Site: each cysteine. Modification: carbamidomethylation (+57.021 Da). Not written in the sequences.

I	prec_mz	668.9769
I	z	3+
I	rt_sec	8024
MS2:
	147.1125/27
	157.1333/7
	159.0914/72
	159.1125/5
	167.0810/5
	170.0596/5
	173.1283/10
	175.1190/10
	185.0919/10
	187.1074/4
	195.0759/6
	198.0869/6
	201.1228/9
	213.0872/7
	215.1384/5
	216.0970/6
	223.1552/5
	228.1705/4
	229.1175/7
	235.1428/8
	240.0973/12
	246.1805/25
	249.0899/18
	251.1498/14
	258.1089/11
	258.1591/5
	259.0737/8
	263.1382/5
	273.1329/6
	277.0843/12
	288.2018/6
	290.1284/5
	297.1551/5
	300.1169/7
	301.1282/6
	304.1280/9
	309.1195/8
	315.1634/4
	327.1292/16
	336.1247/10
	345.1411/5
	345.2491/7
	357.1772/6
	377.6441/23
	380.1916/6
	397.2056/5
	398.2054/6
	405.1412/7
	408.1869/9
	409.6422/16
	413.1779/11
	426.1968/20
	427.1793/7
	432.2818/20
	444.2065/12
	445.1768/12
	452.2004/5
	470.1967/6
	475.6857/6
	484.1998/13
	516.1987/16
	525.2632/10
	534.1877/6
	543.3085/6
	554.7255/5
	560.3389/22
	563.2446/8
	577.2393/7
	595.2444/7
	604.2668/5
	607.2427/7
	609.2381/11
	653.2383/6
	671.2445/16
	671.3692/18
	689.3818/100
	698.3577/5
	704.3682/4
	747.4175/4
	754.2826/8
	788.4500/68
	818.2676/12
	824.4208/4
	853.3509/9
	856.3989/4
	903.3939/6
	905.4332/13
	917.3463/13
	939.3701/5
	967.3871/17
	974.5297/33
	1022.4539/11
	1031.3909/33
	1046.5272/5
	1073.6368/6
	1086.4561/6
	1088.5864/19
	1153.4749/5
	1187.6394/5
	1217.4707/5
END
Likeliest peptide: M(ox)EQEHM(ox)VNWVEQSVVK
Confidence in the match: almost certain, 99%
PTMs: oxidation on M1 and oxidation on M6
Elemental formula: C85H133N23O29S2
Error: +0.4 ppm
Bond coverage: 14 of 15
From protein: ATP synthase subunit b (atp5pb, Q5XJJ3)
Protein's organism: Danio rerio
Measured neutral mass: 2003.909 Da
Marked peaks:
147.1125	y1
246.1805	y2
345.2491	y3
173.1283	y3++
432.2818	y4
560.3389	y5
689.3818	y6
788.4500	y7
974.5297	y8
1187.6394	y10
277.0843	b2
405.1412	b3
534.1877	b4
671.2445	b5
336.1247	b5++
409.6422	b6++
917.3463	b7
1031.3909	b8
516.1987	b8++
1217.4707	b9
609.2381	b9++
228.1705	y2-H2O
543.3085	y5-NH3
671.3692	y6-H2O
213.0872	b2-CH4SO
259.0737	b2-H2O
607.2427	b5-CH4SO
653.2383	b5-H2O
754.2826	b6-CH4SO
853.3509	b7-CH4SO
967.3871	b8-CH4SO
1153.4749	b9-CH4SO
249.0899	a2
159.1125	int. SV-CO
187.1074	int. SV
198.0869	int. QS-H2O
201.1228	int. VE-CO
216.0970	int. QS
229.1175	int. VE
240.0973	int. EQ-H2O
258.1089	int. EQ
273.1329	int. NW-CO
297.1551	int. QSV-H2O
301.1282	int. NW
315.1634	int. QSV
327.1292	int. EQS-H2O
345.1411	int. EQS
357.1772	int. VEQ
444.2065	int. VEQS
159.0914	imm W

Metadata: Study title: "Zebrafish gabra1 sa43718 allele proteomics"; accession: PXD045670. Material from Danio rerio was analysed. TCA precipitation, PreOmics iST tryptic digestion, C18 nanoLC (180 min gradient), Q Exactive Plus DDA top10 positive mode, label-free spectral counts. Sample details: material: whole brain homogenate. The sample was digested using trypsin.